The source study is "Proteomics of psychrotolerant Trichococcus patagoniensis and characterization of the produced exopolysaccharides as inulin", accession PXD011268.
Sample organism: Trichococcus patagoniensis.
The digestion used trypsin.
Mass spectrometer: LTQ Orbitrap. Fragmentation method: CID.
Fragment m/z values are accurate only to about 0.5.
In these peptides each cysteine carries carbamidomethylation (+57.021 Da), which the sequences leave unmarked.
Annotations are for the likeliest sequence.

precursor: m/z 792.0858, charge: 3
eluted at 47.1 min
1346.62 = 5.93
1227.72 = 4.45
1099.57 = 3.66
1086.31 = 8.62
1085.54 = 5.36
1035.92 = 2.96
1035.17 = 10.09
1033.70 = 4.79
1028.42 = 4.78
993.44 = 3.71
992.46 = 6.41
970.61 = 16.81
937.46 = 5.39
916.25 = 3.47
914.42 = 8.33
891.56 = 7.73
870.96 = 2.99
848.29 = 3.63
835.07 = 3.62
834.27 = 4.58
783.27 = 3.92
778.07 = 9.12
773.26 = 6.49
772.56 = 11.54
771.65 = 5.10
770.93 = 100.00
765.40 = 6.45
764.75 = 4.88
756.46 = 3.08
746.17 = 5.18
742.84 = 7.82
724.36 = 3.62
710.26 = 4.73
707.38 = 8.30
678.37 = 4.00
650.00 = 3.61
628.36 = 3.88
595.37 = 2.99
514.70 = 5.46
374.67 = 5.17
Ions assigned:
| m/z | ion |
|---|---|
| 707.38 | y6 |
| 770.93 | y13++ |
| 778.07 | b14++ |
| 891.56 | y8 |
| 914.42 | y16++ |
| 970.61 | y17++ |
| 1028.42 | y9 |
| 1035.17 | y18++ |
| 1085.54 | y19++ |
| 1346.62 | b12 |
Match: GM(+15.99)TELSAEERLLHAIFGEKAR
Posterior probability: 0.99
Molecular formula: C102H168N30O33S
Calculated mass: 2373.2111 Da
Error: +10.3 ppm
Matched intensity: 55%
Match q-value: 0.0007
Organism: Trichococcus patagoniensis